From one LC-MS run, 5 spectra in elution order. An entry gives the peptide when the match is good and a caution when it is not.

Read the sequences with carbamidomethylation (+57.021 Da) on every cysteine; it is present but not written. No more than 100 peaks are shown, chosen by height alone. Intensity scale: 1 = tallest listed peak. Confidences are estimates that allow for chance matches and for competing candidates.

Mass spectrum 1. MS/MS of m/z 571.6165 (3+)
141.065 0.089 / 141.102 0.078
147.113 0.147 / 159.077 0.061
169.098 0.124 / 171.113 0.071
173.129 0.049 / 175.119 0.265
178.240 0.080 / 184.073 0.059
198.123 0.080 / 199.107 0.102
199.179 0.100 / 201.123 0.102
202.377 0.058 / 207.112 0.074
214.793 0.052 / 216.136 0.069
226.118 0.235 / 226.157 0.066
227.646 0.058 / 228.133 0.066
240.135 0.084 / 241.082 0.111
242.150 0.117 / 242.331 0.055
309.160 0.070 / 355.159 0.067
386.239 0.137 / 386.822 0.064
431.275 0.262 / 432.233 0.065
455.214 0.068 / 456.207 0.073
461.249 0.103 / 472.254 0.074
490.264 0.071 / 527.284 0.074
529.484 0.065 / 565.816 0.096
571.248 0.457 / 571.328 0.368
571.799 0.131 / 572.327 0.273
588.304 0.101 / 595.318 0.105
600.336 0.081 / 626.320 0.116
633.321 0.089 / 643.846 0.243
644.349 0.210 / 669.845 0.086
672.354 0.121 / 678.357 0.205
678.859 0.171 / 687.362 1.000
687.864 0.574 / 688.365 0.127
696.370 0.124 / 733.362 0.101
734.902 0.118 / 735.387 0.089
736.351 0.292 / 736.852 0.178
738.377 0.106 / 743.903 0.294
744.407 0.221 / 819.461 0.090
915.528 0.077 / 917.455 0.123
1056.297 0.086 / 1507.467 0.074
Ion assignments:
175.119 y1 +R
431.275 y4 +AGK
216.136 y4 2+
633.321 y6 +SD
565.816 y10 2+
736.351 y13 2+ +SSS(+79.97)
242.150 b3 +GAL
600.336 y11-H3PO4 2+
643.846 y12-H3PO4 2+
687.362 y13-H3PO4 2+
743.903 y14-H3PO4 2+
472.254 int. RDLS
644.349 y12-H3PO4 2+ M+1
687.864 y13-H3PO4 2+ M+1
688.365 y13-H3PO4 2+ M+2
736.852 y13 2+ M+1
744.407 y14-H3PO4 2+ M+1
Candidate: GALSSS(+79.97)LRDLSDAGKR, probability 85%; or GALSS(+79.97)SLRDLSDAGKR, probability 10%
Too few site-determining ions to place the modification firmly.

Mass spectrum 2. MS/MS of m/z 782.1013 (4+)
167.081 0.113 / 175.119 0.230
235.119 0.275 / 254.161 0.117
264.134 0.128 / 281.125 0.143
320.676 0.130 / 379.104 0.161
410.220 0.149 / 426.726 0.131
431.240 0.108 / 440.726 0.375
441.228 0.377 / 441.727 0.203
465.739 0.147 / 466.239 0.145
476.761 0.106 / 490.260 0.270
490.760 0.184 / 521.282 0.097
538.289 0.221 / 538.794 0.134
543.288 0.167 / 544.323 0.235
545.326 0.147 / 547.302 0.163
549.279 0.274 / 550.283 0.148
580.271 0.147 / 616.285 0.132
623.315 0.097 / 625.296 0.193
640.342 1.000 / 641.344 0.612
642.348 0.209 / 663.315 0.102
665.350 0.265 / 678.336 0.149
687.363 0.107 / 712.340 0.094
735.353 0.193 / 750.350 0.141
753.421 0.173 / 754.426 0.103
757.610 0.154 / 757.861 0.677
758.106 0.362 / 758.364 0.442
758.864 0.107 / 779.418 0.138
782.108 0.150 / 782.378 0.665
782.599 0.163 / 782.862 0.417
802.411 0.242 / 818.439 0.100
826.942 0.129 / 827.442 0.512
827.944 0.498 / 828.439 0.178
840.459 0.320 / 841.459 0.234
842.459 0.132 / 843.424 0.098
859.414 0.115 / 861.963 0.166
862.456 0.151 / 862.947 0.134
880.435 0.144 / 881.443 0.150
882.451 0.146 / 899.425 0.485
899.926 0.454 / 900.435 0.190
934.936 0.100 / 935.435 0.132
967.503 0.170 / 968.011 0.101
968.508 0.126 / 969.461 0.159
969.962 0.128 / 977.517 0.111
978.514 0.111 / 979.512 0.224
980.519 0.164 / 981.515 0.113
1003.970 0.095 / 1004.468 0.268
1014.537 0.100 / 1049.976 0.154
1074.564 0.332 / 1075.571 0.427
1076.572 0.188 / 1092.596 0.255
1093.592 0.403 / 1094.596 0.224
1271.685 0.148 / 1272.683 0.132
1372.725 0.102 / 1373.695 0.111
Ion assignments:
175.119 y1 +R
625.296 y5
757.861 y13 2+
899.425 y16 2+ +PAD
934.936 y17 2+ +A
254.161 b2 +RP
665.350 b5 +WPQ
802.411 b6 +H
465.739 b7 2+ +Q
969.461 y18-H3PO4 2+
580.271 b9-H3PO4 2+
757.610 precursor-H3PO4 4+
466.239 b7 2+ M+1
758.364 y13 2+ M+1
758.864 y13 2+ M+2
899.926 y16 2+ M+1
900.435 y16 2+ M+2
935.435 y17 2+ M+1
969.962 y18-H3PO4 2+ M+1
Candidate: RPWPQHQCS(+79.97)APADLGYEGRVDSFTDR, probability 98%

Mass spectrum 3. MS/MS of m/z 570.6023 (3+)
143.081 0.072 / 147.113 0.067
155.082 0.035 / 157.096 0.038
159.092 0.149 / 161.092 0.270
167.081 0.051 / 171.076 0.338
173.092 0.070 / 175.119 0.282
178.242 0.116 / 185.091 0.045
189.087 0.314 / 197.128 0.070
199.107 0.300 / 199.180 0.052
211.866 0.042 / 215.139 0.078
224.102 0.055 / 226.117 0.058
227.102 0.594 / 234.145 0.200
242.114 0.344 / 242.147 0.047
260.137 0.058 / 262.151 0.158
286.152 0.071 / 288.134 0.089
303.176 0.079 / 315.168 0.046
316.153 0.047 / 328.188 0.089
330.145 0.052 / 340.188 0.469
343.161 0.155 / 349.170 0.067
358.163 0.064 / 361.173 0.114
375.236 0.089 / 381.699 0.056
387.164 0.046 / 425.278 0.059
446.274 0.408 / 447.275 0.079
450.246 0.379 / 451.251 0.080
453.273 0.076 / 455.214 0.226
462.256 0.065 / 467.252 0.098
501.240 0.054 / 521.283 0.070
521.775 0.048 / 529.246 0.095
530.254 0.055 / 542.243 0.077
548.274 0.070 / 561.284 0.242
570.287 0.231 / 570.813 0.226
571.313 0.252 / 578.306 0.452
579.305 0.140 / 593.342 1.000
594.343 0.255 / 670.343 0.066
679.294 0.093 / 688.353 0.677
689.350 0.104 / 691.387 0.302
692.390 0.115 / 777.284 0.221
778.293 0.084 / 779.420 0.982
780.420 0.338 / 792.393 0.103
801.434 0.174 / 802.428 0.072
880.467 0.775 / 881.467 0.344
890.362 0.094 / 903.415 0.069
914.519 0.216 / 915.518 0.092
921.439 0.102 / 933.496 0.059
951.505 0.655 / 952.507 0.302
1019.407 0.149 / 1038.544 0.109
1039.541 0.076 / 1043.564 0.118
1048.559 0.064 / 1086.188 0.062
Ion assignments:
175.119 y1 +R
303.176 y2 +Q
450.246 y3 +F
578.306 y4 +Q
691.387 y5 +I
777.284 b7
890.362 b8 +I
1019.407 b9 +E
286.152 y2-NH3
561.284 y4-NH3
679.294 b7-H3PO4
792.393 b8-H3PO4
921.439 b9-H3PO4
451.251 y3 M+1
579.305 y4 M+1
692.390 y5 M+1
778.293 b7 M+1
Candidate: (-17.03)-QGS(+79.97)PTKDIEIQFQR, probability 80%; or (-17.03)-QGSPT(+79.97)KDIEIQFQR, probability 15%
Too few site-determining ions to place the modification firmly.
Apparently also in the isolation window: TSATWFALSR, 2+, precursor 570.30. Ions: b2 189.087, y2 262.151, b4 361.173, y3 375.236, y4 446.274, y5 593.342, y6 779.420, y7 880.467, y8 951.505

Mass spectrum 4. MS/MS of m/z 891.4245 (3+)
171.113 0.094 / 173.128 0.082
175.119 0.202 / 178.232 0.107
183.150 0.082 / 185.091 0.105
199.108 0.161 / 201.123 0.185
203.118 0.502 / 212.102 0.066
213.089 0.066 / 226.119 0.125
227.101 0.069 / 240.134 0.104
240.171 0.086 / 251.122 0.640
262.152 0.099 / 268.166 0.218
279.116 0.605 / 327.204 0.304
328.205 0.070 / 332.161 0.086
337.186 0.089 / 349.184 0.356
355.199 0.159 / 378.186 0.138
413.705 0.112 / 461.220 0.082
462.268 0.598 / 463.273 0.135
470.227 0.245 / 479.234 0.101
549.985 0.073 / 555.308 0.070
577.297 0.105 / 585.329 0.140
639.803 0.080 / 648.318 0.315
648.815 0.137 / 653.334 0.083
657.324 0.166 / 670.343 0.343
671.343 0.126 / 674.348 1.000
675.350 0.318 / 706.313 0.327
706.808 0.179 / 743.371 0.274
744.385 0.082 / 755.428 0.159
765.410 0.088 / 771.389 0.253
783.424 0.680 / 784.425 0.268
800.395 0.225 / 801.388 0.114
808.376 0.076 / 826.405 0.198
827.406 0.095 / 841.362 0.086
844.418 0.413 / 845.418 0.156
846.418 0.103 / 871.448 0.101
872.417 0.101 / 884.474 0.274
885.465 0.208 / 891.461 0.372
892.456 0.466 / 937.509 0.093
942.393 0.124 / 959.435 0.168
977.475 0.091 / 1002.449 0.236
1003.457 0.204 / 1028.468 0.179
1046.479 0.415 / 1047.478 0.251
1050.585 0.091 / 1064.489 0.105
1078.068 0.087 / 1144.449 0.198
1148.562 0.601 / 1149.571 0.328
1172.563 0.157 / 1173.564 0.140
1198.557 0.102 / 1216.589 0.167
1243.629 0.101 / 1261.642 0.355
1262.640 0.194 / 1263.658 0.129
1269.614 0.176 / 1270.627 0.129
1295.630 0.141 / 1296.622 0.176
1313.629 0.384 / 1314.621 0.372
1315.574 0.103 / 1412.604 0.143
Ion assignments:
175.119 y1 +R
262.152 y2 +S
349.184 y3 +S
462.268 y4 +L
577.297 y5 +D
674.348 y6 +P
942.393 y8 +TS(+79.97)
1144.449 y10 +SD
706.313 y13 2+ +PGL
279.116 b2 +FM
378.186 b3 +V
479.234 b4 +T
1148.562 b10
1261.642 b11 +I
332.161 y3-NH3
657.324 y6-NH3
743.371 y7-H3PO4
844.418 y8-H3PO4
959.435 y9-H3PO4
1046.479 y10-H3PO4
1216.589 y12-H3PO4
1313.629 y13-H3PO4
771.389 y15-H3PO4 2+
461.220 b4-H2O
1243.629 b11-H2O
251.122 a2
171.113 int. GL
173.128 int. VT-CO
185.091 int. PD-CO
199.108 int. TP
201.123 int. VT
213.089 int. PD
268.166 int. IPG
327.204 int. PTK
355.199 int. PGLS
470.227 int. PGLSD
670.343 int. PTKIDD
328.205 int. PTK M+1
463.273 y4 M+1
671.343 int. PTKIDD M+1
675.350 y6 M+1
845.418 y8-H3PO4 M+1
846.418 y8-H3PO4 M+2
1047.478 y10-H3PO4 M+1
1149.571 b10 M+1
1262.640 b11 M+1
1314.621 y13-H3PO4 M+1
Candidate: FMVTPTKIDDIPGLSDTS(+79.97)PDLSSR, probability 98%

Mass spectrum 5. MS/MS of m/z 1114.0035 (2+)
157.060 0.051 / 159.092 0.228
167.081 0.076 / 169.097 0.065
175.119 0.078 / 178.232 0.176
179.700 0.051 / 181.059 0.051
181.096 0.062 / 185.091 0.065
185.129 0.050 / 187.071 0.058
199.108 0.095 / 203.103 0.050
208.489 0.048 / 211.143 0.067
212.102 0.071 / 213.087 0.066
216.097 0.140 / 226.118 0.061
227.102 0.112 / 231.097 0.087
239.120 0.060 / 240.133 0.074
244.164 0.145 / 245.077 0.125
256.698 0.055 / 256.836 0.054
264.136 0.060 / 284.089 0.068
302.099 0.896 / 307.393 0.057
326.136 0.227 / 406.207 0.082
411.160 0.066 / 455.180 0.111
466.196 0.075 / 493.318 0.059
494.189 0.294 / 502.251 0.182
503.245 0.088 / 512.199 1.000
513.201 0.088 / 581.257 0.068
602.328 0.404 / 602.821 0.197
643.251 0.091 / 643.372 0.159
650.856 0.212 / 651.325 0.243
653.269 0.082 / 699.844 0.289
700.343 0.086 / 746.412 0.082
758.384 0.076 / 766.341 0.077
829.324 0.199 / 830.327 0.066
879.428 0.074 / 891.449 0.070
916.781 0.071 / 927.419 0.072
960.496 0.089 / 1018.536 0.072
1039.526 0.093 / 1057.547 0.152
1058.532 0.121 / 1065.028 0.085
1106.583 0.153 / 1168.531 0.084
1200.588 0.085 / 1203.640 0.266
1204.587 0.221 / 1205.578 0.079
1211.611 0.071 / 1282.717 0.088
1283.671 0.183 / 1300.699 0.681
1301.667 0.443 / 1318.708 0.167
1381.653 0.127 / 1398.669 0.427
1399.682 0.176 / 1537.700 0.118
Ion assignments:
244.164 y2 +PK
411.160 y3 +S(+79.97)
653.269 y5 +NQ
766.341 y6 +L
879.428 y7 +L
1204.587 y10 +PNN
651.325 y11 2+ +P
1398.669 y12 +P
699.844 y12 2+
326.136 b3 +(-17.03)-QVD
455.180 b4 +E
512.199 b5 +G
643.251 b6 +M
829.324 b7 +W
1106.583 y10-H3PO4
1203.640 y11-H3PO4
602.328 y11-H3PO4 2+
1300.699 y12-H3PO4
1381.653 y12-NH3
650.856 y12-H3PO4 2+
494.189 b5-H2O
1065.028 precursor-H3PO4 2+
187.071 int. EG
212.102 int. PN
245.077 int. DE
284.089 int. DEG-H2O
302.099 int. DEG
406.207 int. PPPN
159.092 immonium W
513.201 b5 M+1
700.343 y12 2+ M+1
830.327 b7 M+1
1399.682 y12 M+1
Candidate: (-17.03)-QVDEGMWPPPNNLLNQS(+79.97)PK, probability 99%

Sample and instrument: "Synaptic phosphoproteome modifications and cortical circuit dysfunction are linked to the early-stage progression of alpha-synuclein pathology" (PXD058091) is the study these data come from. Origin (species): Mus musculus. The sample: strain: C57; material: sensorimotor cortex homogenate; treatment: alpha-synuclein preformed fibrils; time: 3 months post-injection; extract: phosphopeptide enrichment (PolyMAC). Enzyme used for proteolysis: trypsin. Instrument used: Orbitrap Fusion Lumos. Fragmentation used: HCD.